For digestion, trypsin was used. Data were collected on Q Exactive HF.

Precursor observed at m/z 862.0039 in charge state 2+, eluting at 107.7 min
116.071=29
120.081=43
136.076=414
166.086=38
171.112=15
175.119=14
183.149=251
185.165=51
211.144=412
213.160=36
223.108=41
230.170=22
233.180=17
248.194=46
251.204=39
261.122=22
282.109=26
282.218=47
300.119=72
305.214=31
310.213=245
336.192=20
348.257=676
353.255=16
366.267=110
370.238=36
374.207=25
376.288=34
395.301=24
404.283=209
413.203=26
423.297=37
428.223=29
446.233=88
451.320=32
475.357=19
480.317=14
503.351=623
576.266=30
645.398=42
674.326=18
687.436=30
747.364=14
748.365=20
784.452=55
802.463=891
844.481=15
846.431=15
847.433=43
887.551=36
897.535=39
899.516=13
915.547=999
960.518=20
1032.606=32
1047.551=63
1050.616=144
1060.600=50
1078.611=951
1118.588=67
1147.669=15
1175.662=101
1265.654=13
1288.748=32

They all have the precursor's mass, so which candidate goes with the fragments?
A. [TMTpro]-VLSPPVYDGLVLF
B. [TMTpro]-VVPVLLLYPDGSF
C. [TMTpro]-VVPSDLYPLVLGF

Best fit: C

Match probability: 0.99
Annotation:
m/z 166.086: y1
m/z 223.108: y2
m/z 336.192: y3
m/z 645.398: y6
m/z 404.283: b1
m/z 503.351: b2
m/z 687.436: b4
m/z 802.463: b5
m/z 915.547: b6
m/z 1078.611: b7
m/z 1175.662: b8
m/z 1288.748: b9
m/z 784.452: b5-18
m/z 897.535: b6-18
m/z 1060.600: b7-18
m/z 376.288: a1
m/z 475.357: a2
m/z 887.551: a6
m/z 1050.616: a7
m/z 1147.669: a8
m/z 171.112: internal LG
m/z 183.149: internal PL-28
m/z 185.165: internal LV-28
m/z 211.144: internal PL
m/z 213.160: internal LV
m/z 261.122: internal YP
m/z 282.109: internal PSD-18
m/z 300.119: internal PSD
m/z 310.213: internal PLV
m/z 374.207: internal LYP
m/z 413.203: internal PSDL
m/z 423.297: internal PLVL
m/z 480.317: internal PLVLG
m/z 576.266: internal PSDLY
m/z 120.081: immonium F
m/z 136.076: immonium Y
m/z 305.214: intact tag